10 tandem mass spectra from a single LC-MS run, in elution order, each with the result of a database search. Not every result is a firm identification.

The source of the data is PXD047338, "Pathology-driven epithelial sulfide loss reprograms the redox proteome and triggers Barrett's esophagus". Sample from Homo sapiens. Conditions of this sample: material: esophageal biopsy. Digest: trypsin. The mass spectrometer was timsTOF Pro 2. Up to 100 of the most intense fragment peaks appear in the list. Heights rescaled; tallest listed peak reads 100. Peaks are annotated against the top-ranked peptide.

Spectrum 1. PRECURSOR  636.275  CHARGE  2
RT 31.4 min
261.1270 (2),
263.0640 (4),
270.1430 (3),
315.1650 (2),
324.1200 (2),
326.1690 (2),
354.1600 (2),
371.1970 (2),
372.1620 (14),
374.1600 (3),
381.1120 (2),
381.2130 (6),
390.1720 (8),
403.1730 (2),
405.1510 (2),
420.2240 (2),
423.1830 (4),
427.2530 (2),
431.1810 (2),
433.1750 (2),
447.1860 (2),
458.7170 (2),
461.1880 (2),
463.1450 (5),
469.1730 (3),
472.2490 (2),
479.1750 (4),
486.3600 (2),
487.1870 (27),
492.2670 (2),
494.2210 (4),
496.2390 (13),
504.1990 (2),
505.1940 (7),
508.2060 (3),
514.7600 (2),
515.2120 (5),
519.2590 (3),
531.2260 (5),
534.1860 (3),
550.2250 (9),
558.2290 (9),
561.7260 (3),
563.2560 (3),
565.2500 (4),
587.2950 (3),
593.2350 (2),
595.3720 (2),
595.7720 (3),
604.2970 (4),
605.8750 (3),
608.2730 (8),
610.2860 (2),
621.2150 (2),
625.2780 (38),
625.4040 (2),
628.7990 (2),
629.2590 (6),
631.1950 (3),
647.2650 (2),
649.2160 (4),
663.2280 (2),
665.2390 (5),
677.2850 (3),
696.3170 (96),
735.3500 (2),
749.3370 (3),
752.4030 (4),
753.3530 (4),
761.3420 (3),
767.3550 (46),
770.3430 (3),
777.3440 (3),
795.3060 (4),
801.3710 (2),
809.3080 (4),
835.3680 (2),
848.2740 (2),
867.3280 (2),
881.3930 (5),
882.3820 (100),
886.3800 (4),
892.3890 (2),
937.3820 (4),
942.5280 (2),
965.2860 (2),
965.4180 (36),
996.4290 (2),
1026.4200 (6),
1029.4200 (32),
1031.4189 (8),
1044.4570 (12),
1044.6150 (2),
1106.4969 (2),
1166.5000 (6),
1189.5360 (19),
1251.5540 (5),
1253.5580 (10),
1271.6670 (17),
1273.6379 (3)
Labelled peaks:
ion	m/z
internal-IM[Oxidation]	261.13
b3-CH4SO	326.17
b3-H2O	372.16
y3	381.21
b3	390.17
y8-NH3²⁺	433.18
internal-IM[Oxidation]DA	447.19
internal-AEDY	479.18
b4-H2O	487.19
y4	496.24
b4	505.19
y9²⁺	515.21
b5-H2O	558.23
y5	625.28
b6-H2O	629.26
b6	647.27
y6	696.32
y7-H2O	749.34
y7	767.36
y8	882.38
y9-CH4SO	965.42
y9	1029.42
Candidate: EIM[Oxidation]DAAEDYAK
How sure: 99%
Runners-up: nothing close
Mods: oxidation on M3; Cleavages seen: 7 of 10; Precursor neutral mass: 1270.535 Da

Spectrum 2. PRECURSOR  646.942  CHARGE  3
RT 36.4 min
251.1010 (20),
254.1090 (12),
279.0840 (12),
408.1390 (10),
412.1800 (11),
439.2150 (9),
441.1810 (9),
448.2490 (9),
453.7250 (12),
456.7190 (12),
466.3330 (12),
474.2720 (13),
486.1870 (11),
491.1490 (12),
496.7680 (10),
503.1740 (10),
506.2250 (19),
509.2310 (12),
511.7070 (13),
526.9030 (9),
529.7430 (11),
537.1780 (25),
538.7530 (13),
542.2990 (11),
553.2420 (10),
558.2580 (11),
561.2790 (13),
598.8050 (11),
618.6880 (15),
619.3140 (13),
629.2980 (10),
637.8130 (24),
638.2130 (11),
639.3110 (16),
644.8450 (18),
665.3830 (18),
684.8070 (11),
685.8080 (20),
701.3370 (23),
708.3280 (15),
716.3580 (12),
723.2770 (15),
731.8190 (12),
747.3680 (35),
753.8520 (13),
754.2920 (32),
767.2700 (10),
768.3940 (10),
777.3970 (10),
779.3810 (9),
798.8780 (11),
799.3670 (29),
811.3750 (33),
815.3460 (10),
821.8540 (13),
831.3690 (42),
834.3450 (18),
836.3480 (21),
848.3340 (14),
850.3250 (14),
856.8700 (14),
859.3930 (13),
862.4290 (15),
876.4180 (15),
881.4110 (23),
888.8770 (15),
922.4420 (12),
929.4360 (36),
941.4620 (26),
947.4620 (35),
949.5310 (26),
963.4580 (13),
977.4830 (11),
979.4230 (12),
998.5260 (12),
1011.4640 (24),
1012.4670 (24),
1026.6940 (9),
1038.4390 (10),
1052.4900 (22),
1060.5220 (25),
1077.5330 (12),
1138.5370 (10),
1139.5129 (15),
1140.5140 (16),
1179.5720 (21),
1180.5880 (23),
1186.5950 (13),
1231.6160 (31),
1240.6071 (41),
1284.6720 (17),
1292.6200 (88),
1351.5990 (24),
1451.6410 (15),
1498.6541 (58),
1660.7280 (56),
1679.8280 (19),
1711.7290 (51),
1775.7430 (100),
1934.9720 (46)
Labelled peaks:
ion	m/z
a2	251.10
y3	441.18
y9²⁺	506.23
y12²⁺	684.81
y7	811.38
y14-H2O²⁺	821.85
y8-CH4SO	876.42
y9-CH4SO	947.46
y9	1011.46
y9 13C	1012.47
y10	1140.51
y12-NH3	1351.60
b13	1498.65
y14	1660.73
y15	1775.74
Candidate: YDYEEVEAEGANKM[Oxidation]M[Oxidation]K
How sure: 90%
Runners-up: nothing close
Mods: oxidation on M14 and oxidation on M15; Cleavages seen: 7 of 15; Precursor neutral mass: 1937.804 Da

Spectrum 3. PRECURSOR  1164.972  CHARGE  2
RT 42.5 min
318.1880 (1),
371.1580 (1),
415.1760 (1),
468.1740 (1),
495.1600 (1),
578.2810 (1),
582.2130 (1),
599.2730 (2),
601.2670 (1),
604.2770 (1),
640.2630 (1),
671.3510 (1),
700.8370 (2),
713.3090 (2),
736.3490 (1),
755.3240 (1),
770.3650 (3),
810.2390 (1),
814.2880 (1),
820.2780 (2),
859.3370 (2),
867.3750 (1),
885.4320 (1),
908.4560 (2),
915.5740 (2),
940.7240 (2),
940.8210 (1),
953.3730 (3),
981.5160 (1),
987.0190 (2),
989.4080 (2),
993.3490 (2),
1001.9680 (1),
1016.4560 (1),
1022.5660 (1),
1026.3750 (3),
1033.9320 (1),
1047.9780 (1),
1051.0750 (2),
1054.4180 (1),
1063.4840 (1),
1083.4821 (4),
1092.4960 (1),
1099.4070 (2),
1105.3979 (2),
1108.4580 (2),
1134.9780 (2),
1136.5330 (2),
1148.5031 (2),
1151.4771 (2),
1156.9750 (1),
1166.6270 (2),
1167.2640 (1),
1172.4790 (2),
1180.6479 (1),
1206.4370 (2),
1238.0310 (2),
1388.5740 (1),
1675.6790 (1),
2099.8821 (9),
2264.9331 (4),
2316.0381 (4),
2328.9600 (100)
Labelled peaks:
ion	m/z
b6-H2O	582.21
b7	713.31
y12	1388.57
y20	2099.88
precursor	2328.96
Candidate: NDPDSALGNGSGEFSQNSM[Oxidation]EEK
How sure: 60%
Runners-up: nothing close
Precursor neutral mass: 2327.929 Da

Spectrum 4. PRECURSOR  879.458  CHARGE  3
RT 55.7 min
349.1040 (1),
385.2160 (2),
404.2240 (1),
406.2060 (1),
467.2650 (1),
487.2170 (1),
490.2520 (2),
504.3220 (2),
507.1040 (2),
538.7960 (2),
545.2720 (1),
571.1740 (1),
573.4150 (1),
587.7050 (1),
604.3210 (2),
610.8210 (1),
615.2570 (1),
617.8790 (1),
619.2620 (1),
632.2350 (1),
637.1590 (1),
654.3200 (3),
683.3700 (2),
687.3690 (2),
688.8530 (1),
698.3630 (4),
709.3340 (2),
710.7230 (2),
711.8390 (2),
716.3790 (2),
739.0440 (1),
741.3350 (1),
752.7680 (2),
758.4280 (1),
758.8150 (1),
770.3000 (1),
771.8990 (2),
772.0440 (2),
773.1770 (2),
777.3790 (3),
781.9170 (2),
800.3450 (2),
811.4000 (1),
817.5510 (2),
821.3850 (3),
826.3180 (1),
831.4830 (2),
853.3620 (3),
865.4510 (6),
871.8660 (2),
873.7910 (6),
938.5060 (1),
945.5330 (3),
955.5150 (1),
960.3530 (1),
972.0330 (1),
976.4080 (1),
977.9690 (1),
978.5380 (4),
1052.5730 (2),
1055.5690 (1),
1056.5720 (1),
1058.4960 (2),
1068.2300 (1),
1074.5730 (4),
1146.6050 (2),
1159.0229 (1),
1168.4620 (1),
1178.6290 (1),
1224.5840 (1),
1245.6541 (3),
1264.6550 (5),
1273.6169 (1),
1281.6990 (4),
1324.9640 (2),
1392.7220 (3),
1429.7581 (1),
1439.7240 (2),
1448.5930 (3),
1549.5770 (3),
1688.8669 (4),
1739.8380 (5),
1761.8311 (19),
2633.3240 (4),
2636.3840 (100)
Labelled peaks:
ion	m/z
y5	504.32
b12²⁺	604.32
b8-NH3	777.38
b16²⁺	781.92
y8	831.48
b9	865.45
precursor-NH3³⁺	873.79
y10	945.53
b10	978.54
y11-H2O	1056.57
y11	1074.57
b26²⁺	1245.65
b13	1264.66
b14	1392.72
y15	1429.76
precursor	2636.38
Candidate: SPRPTSAPAITQGQVAEGGVLDASAKK
How sure: 90%
Runners-up: nothing close
Mods: none; Cleavages seen: 10 of 26; Precursor neutral mass: 2635.352 Da

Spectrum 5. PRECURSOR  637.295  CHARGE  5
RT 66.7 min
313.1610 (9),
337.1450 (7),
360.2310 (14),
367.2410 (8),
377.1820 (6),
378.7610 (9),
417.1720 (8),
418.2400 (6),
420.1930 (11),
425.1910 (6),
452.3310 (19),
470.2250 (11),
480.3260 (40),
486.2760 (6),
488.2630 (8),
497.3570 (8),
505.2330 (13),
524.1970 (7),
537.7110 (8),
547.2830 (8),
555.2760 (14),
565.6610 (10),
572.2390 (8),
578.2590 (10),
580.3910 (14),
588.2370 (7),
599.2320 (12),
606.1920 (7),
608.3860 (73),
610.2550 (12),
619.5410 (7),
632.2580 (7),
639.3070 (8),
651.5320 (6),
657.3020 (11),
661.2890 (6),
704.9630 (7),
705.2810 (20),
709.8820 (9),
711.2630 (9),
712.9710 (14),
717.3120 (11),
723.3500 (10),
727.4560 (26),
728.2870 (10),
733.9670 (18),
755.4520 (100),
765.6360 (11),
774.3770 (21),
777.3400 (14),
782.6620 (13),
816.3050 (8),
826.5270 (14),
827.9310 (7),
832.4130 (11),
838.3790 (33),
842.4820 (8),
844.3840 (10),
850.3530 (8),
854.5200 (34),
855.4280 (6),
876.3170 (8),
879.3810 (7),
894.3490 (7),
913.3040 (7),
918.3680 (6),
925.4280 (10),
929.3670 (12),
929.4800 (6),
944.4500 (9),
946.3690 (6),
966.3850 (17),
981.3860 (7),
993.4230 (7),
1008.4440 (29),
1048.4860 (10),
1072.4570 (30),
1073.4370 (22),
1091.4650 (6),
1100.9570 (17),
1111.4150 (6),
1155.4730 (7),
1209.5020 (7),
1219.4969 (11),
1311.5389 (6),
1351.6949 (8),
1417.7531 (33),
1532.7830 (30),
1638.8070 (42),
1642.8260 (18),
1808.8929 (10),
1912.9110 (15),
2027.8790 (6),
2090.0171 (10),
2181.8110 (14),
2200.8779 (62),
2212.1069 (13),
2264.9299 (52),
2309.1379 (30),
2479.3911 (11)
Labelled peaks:
ion	m/z
y3	360.23
b3	367.24
a4	452.33
b4	480.33
y10-CH4SO²⁺	578.26
a5	580.39
b5	608.39
y10²⁺	610.26
y18³⁺	704.96
y6	723.35
a6	727.46
y19³⁺	733.97
b6	755.45
a7	826.53
y7	838.38
b7	854.52
y9-CH4SO	1008.44
y9	1072.46
y19-H2O²⁺	1091.47
y10	1219.50
y20-CH4SO	2264.93
Candidate: RPIIQFVESGDDKNSNYFSM[Oxidation]DSM[Oxidation]EGKR
How sure: 90%
Runners-up: nothing close
Mods: oxidation on M20 and oxidation on M23; Cleavages seen: 12 of 26; Precursor neutral mass: 3181.439 Da

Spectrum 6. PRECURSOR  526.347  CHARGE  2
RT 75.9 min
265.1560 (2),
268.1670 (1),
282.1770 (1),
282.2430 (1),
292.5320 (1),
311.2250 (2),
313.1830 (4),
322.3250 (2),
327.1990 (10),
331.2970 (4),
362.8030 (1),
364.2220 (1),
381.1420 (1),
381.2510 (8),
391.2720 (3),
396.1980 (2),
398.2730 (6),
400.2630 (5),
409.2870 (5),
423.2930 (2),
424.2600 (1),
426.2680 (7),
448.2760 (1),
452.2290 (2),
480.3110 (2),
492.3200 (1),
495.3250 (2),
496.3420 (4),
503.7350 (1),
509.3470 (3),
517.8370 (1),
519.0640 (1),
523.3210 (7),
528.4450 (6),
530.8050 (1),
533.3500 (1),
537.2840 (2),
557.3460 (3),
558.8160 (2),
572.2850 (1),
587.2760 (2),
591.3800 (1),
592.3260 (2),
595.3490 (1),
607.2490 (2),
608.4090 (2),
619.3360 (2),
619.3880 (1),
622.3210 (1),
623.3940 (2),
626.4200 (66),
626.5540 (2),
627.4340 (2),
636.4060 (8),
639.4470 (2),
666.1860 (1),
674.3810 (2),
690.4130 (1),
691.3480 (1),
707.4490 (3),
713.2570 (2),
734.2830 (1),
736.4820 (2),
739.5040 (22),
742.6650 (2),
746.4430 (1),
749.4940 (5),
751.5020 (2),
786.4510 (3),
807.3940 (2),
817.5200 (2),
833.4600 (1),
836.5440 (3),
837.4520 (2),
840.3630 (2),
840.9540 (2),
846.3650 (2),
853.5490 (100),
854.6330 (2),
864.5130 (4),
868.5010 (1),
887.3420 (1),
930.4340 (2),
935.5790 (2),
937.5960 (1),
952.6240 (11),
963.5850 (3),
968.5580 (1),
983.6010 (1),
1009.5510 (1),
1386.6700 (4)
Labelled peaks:
ion	m/z
b3	313.18
internal-VNI	327.20
a4	398.27
b4	426.27
precursor-NH3²⁺	517.84
y6	626.42
y7	739.50
b8-NH3	817.52
y8	853.55
y9-NH3	935.58
y9	952.62
Candidate: VVNIVPVIAK
How sure: 90%
Runners-up: nothing close
Mods: none; Cleavages seen: 4 of 9; Precursor neutral mass: 1050.679 Da

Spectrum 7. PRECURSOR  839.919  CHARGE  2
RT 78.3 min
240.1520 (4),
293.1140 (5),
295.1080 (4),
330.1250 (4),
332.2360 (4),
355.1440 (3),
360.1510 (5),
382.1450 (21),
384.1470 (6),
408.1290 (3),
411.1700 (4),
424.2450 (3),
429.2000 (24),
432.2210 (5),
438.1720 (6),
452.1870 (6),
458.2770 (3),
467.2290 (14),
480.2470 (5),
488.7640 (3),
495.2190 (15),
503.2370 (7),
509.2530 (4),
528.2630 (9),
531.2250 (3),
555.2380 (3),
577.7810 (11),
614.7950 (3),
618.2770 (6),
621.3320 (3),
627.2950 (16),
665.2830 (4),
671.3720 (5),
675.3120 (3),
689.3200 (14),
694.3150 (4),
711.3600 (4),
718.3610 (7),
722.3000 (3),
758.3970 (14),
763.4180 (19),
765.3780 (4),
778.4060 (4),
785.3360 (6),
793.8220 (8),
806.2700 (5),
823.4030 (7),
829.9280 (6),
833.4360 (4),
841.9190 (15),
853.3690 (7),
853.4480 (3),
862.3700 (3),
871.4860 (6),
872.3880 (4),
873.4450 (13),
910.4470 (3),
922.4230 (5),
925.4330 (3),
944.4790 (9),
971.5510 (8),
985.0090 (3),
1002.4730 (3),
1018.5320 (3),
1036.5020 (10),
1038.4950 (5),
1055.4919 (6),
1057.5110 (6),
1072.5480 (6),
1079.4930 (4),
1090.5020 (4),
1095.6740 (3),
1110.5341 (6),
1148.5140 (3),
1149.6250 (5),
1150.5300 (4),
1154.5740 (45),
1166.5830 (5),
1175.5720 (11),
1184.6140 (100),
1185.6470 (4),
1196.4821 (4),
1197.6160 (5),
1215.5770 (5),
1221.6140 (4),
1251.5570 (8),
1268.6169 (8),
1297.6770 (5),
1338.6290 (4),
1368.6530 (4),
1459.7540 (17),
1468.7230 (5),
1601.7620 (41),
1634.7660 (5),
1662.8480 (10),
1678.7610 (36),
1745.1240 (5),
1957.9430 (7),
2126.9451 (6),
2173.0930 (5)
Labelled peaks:
ion	m/z
b3	382.15
a4	467.23
b4	495.22
y6	671.37
y7	758.40
y8	871.49
y11-H2O	1166.58
y11	1184.61
y12	1297.68
b14-CH4SO	1468.72
Candidate: AM[Oxidation]YLPDTLSPADQLK
How sure: 90%
Runners-up: nothing close
Mods: oxidation on M2; Cleavages seen: 5 of 14; Precursor neutral mass: 1677.823 Da

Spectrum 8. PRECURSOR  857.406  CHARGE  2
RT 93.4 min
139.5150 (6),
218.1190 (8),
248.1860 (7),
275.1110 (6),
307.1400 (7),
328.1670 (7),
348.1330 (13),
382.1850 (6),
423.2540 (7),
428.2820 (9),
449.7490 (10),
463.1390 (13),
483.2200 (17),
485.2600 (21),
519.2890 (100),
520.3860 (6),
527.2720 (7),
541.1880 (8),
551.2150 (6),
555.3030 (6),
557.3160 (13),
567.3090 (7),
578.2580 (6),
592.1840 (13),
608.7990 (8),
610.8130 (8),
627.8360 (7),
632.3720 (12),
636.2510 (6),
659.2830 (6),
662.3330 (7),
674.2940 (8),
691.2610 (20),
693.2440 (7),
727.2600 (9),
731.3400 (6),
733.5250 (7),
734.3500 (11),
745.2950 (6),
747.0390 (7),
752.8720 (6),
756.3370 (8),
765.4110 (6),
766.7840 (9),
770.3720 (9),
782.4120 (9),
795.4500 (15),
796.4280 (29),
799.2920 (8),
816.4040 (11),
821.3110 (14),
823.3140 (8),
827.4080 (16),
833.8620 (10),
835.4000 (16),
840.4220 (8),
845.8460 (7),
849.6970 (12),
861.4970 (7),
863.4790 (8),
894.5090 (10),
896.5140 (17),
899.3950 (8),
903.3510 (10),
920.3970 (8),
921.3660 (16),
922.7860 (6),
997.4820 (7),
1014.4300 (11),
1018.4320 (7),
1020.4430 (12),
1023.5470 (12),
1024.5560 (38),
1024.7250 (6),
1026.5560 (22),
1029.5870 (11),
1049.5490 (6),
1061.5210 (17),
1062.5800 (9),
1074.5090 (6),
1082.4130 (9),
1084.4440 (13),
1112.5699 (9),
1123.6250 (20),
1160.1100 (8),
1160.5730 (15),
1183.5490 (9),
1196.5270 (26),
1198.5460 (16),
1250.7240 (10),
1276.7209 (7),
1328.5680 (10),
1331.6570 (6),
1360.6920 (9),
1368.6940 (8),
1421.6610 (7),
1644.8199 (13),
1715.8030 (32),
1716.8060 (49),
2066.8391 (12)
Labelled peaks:
ion	m/z
y4	519.29
b5	592.18
y5	632.37
b6	691.26
y6	795.45
y7	894.51
b9-CH4SO	1018.43
y8	1023.55
Candidate: M[Oxidation]AEDEVEVYIPQFK
How sure: 90%
Runners-up: nothing close
Mods: oxidation on M1; Cleavages seen: 6 of 13; Precursor neutral mass: 1712.797 Da

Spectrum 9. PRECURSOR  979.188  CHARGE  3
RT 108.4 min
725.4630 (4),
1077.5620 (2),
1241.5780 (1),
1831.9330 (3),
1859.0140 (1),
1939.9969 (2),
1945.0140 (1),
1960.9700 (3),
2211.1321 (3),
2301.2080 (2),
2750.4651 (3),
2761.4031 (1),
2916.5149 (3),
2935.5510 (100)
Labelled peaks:
ion	m/z
y7	725.46
b10	1077.56
b17	1831.93
y17	1859.01
b18	1960.97
y21	2301.21
b26	2761.40
Candidate: VSPDHVTLLDPASKEELESYPLGAIVR
How sure: 60%
Runners-up: nothing close
Precursor neutral mass: 2934.542 Da

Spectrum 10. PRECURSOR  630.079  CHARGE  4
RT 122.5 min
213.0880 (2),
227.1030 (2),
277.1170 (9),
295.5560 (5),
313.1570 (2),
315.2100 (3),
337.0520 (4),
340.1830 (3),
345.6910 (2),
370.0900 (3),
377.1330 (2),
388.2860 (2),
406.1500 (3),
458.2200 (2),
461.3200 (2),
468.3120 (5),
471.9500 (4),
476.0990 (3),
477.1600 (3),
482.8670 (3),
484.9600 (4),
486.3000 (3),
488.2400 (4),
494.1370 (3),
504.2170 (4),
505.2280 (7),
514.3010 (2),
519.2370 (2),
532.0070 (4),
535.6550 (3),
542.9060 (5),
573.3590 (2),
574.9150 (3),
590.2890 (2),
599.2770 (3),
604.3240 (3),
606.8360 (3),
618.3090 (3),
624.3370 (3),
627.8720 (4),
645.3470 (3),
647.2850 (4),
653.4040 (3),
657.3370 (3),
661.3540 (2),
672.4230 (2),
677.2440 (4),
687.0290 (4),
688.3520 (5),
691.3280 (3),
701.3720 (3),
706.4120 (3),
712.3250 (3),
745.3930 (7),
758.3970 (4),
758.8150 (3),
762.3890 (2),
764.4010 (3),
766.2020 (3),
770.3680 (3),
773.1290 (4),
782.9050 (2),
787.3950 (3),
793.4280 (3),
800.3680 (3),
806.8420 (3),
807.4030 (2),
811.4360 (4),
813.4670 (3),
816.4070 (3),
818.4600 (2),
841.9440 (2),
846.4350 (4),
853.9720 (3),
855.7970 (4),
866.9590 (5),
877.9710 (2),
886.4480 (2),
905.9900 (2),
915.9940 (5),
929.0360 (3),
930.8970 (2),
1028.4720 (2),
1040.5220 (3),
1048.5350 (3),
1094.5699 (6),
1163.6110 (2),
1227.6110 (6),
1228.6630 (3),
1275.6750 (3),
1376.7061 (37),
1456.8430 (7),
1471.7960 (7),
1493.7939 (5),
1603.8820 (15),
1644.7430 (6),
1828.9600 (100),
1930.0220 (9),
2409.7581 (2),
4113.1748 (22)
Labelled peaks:
ion	m/z
internal-FEEV	505.23
b5	590.29
y12²⁺	745.39
y13-NH3²⁺	793.43
b15-NH3²⁺	841.94
b16-NH3²⁺	905.99
y10	1275.68
y11	1376.71
y12-H2O	1471.80
y15	1828.96
Candidate: ALFEEVPELLTEAEKKEWVEK
How sure: 90%
Runners-up: nothing close
Mods: none; Cleavages seen: 5 of 20; Precursor neutral mass: 2516.287 Da